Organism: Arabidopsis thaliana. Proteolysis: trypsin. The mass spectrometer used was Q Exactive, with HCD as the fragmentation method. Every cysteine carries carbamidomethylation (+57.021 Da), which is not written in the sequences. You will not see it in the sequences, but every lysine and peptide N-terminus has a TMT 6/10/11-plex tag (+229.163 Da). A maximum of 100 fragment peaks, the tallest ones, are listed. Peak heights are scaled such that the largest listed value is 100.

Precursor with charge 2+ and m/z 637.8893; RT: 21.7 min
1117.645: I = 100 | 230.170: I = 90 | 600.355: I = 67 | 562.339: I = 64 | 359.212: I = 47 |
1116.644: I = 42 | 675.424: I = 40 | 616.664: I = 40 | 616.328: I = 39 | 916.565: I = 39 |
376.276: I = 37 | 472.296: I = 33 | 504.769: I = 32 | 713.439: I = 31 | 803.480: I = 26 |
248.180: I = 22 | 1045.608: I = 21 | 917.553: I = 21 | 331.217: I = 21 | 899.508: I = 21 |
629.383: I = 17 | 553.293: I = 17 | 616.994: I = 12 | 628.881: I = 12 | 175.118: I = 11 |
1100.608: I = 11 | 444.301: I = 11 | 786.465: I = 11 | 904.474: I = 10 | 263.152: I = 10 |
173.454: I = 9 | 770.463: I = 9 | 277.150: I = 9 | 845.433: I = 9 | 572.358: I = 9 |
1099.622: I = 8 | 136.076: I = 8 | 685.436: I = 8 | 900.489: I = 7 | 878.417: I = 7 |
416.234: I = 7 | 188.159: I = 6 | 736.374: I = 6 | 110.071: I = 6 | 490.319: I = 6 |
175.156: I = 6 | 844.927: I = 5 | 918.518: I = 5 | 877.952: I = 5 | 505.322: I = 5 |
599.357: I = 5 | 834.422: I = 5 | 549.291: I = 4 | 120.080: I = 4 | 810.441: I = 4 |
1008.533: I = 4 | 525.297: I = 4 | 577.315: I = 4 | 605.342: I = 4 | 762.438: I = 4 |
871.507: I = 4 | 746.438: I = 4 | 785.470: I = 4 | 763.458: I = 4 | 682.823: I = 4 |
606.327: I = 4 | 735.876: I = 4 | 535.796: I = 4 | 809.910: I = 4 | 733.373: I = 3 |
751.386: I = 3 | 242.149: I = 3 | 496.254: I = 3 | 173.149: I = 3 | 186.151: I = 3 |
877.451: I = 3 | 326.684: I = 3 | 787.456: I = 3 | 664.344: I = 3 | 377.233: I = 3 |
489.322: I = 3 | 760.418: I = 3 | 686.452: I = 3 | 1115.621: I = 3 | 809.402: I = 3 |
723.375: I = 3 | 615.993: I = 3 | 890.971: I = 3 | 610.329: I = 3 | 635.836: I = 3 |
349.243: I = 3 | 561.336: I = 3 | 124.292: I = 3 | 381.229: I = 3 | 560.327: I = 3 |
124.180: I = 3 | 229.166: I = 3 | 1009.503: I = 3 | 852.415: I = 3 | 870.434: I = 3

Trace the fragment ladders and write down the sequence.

The precursor ion at m/z 637.8893 carries charge 2+, so its neutral mass is 1273.764 Da.

y ladder as read from the C-terminus, with water plus a proton (19.018) as the base:
y1 376.276: +357.258 = K(+229.16)
y2 505.322: +129.046 = E
y3 562.339: +57.017 = G
y4 675.424: +113.085 = L/I
y5 803.480: +128.056 = Q
y6 916.565: +113.085 = L/I
Mass difference, last y ion to MH+: 358.21 = E with the terminal +229.16

b series, read from the N-terminus, beginning at a proton (1.007):
b1 359.212: +358.205 = E with the terminal +229.16
b2 472.296: +113.084 = L/I
b3 600.355: +128.059 = Q
b4 713.439: +113.084 = L/I
b5 770.463: +57.024 = G
b6 899.508: +129.045 = E
MH+ - H2O - last b ion: 357.25 = K(+229.16)

It matches ELQIGEK, which is 1273.765 Da by calculation. Caveat: nothing in these steps tells L from I.

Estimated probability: 0.99
Peak labels:
230.17: cleaved tag
331.22: a1
359.21: b1
376.28: y1
444.30: a2
472.30: b2
505.32: y2
562.34: y3
572.36: a3
600.36: b3
628.88: p-H2O++
629.38: p-H2O++ isotope
675.42: y4
713.44: b4
770.46: b5
785.47: y5-H2O
803.48: y5
871.51: a6
899.51: b6
916.57: y6